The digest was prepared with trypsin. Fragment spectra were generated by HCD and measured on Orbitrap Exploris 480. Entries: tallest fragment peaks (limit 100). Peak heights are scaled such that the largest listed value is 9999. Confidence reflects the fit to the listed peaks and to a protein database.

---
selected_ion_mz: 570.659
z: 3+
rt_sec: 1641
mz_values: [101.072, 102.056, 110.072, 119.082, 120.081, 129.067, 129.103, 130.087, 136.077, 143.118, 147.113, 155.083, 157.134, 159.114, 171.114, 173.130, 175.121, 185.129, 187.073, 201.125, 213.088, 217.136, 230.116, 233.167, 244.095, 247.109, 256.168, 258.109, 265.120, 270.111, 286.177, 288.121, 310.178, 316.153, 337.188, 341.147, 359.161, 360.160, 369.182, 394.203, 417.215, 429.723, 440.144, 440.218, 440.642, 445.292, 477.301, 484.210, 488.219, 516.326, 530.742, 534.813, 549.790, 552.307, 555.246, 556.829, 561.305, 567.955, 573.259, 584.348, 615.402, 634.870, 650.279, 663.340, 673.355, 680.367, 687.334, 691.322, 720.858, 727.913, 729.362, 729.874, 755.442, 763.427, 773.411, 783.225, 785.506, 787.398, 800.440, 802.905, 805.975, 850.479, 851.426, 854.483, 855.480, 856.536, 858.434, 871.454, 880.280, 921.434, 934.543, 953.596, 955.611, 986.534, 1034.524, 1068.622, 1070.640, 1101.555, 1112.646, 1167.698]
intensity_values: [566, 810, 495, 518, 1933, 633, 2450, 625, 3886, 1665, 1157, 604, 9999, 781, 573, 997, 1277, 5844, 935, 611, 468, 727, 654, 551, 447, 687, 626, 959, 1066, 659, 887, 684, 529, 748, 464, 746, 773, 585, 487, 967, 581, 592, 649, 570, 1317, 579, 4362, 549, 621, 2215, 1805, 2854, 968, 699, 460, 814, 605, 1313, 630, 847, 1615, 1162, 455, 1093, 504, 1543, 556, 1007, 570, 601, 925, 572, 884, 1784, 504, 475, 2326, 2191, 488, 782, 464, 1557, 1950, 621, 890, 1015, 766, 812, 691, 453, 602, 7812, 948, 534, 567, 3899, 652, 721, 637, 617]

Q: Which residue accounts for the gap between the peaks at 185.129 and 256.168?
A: The residue matching the gap of 71.039 is alanine (A), residue mass 71.037.

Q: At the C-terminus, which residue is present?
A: Arginine (R).

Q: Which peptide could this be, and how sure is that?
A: AIAGETVDPAGLVAAAKR [very high, 99%]

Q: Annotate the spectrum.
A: 101.072 -> int AG-CO; 102.056 -> E immonium; 129.067 -> int AG; 143.118 -> int GL-CO; 157.134 -> a(2)+; 171.114 -> int GL; 173.130 -> int TV-CO; 175.121 -> y(1)+; 185.129 -> b(2)+; 187.073 -> int GE; 201.125 -> int TV; 213.088 -> int DP; 256.168 -> b(3)+; 258.109 -> int AGE; 270.111 -> int GET-H2O; 288.121 -> int GET; 316.153 -> int TVD; 341.147 -> int DPAG; 359.161 -> int AGET; 445.292 -> y(4)+; 477.301 -> y(10)++; 516.326 -> y(5)+; 534.813 -> y(11)++; 584.348 -> y(12)++; 615.402 -> y(6)+; 634.870 -> y(13)++; 727.913 -> y(15)++; 763.427 -> y(16)++; 785.506 -> y(8)+; 856.536 -> y(9)+; 953.596 -> y(10)+; 1068.622 -> y(11)+; 1167.698 -> y(12)+

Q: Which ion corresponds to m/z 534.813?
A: The annotation at m/z 534.813 is y(11)++, which stands for the last 11 residues (DPAGLVAAAKR), charge 2+.

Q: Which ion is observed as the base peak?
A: mz=157.134; ion=a(2)+; description=the first 2 residues (AI), charge 1+, minus CO

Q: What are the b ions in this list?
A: b2 and b3.

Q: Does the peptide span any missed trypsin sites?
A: Number missed: 1, directly after K17.